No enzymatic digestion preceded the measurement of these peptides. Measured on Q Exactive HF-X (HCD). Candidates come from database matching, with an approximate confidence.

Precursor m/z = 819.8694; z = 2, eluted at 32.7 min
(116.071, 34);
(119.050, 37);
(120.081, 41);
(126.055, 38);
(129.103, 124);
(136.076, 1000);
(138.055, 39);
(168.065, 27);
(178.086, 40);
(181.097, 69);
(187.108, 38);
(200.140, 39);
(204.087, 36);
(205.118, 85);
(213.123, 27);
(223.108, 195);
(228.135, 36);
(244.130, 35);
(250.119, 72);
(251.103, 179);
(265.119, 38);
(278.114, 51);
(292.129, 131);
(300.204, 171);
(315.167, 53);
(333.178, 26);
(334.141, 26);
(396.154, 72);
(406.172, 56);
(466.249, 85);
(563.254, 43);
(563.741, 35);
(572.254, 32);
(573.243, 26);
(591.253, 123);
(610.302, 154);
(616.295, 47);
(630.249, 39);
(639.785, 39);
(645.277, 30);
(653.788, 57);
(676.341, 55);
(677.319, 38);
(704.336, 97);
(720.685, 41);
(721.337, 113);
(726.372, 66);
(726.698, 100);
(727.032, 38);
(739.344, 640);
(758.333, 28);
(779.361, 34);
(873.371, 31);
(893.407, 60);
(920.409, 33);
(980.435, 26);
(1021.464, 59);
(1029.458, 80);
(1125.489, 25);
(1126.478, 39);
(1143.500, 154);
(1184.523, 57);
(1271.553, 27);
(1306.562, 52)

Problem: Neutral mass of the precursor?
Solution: First m/z − 1.00728, then × 2: 1637.724 Da.

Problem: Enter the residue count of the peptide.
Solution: 14 residues in total.

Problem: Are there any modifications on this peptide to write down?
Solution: No, there is none to report.

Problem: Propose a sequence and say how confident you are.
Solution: YSYTDKDGVNYQVS - 99%

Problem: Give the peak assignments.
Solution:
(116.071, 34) n/a;
(119.050, 37) n/a;
(120.081, 41) n/a;
(126.055, 38) n/a;
(129.103, 124) n/a;
(136.076, 1000) immonium Y;
(138.055, 39) n/a;
(168.065, 27) n/a;
(178.086, 40) n/a;
(181.097, 69) n/a;
(187.108, 38) y2-H2O;
(200.140, 39) int(QV-CO);
(204.087, 36) n/a;
(205.118, 85) y2;
(213.123, 27) n/a;
(223.108, 195) a2;
(228.135, 36) int(QV);
(244.130, 35) int(DK);
(250.119, 72) int(NY-CO);
(251.103, 179) b2;
(265.119, 38) int(YT);
(278.114, 51) int(NY);
(292.129, 131) int(YQ);
(300.204, 171) n/a;
(315.167, 53) y3-H2O;
(333.178, 26) y3;
(334.141, 26) n/a;
(396.154, 72) b3-H2O;
(406.172, 56) int(NYQ);
(466.249, 85) n/a;
(563.254, 43) b10-H2O²⁺;
(563.741, 35) b10-NH3²⁺;
(572.254, 32) b10²⁺;
(573.243, 26) n/a;
(591.253, 123) n/a;
(610.302, 154) n/a;
(616.295, 47) n/a;
(630.249, 39) b5;
(639.785, 39) n/a;
(645.277, 30) b11-NH3²⁺;
(653.788, 57) b11²⁺;
(676.341, 55) n/a;
(677.319, 38) n/a;
(704.336, 97) n/a;
(720.685, 41) n/a;
(721.337, 113) n/a;
(726.372, 66) n/a;
(726.698, 100) n/a;
(727.032, 38) n/a;
(739.344, 640) n/a;
(758.333, 28) b6;
(779.361, 34) n/a;
(873.371, 31) b7;
(893.407, 60) n/a;
(920.409, 33) n/a;
(980.435, 26) n/a;
(1021.464, 59) n/a;
(1029.458, 80) b9;
(1125.489, 25) b10-H2O;
(1126.478, 39) b10-NH3;
(1143.500, 154) b10;
(1184.523, 57) n/a;
(1271.553, 27) n/a;
(1306.562, 52) b11

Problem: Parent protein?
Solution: Uncharacterized protein (HERILL_LOCUS6160, A0A7R8UMF6), residues 74 to 87.

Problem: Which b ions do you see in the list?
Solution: b2, b5, b6, b7, b9, b10 and b11.

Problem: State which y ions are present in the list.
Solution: y2 and y3.